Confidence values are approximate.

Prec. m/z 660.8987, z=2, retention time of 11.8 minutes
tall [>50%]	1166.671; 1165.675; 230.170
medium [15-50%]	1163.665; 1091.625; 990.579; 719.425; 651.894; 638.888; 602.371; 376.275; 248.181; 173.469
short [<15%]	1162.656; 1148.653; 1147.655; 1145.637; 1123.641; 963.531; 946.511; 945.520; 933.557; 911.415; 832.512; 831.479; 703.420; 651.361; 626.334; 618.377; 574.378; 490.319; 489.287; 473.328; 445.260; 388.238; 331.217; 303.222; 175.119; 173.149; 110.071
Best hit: [TMT6plex]-TGTLTQNK[TMT6plex]
Probability correct: 99%
Formula: C51[13C]8H103N13[15N]2O18
Monoisotopic mass: 1319.7815 Da
Mass error: +1.0 ppm
Intensity explained: 42%
Cleavages seen: 7 of 7
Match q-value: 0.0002
Neutral mass: 1319.783 Da
Fragment assignments:
230.170,intact tag
303.222,a1
331.217,b1
376.275,y1
388.238,b2
489.287,b3
490.319,y2
574.378,a4
602.371,b4
618.377,y3
651.894,prec-H2O++
703.420,b5
719.425,y4
831.479,b6
832.512,y5
933.557,y6
945.520,b7
990.579,y7

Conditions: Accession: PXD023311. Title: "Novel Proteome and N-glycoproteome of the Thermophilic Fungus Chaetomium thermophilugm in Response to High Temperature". This sample is of Thermochaetoides thermophila origin. Conditions of this sample: strain: CGMCC 3.17990; material: mycelium; medium: CCM medium; time: 3 days growth; temperature: 30, 50 and 55 °C mixed in one TMT set; fraction: 15. The peptides come from proteins digested with trypsin. MS/MS on Q Exactive Plus, fragmentation by HCD.